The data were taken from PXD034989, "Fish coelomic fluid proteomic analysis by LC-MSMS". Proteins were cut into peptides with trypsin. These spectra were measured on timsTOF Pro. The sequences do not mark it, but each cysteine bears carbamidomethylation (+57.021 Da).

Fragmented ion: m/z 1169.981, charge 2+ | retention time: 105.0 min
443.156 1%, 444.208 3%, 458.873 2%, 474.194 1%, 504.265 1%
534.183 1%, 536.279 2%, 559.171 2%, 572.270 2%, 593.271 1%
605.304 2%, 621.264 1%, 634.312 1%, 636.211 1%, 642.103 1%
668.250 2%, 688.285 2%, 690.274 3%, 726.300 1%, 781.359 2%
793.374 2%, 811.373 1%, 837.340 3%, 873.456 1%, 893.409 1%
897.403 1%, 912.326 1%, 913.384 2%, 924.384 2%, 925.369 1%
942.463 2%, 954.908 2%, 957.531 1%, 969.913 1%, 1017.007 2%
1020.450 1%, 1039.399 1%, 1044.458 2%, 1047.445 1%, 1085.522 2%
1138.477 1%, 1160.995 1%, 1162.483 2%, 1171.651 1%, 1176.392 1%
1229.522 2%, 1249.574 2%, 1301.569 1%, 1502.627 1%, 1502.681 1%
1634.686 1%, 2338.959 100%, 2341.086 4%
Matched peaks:
  504.265 y4
  1229.522 y11
  1502.627 y14
  690.274 b7
  837.340 b8
  1039.399 b10
  2338.959 p
Candidates, best first:
- DMGVTDAFSDAADFSGM(+15.99)TEEVK, 90%
Mods: oxidation on M17
Intensity explained: 61%
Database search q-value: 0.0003
Measured neutral mass: 2337.947 Da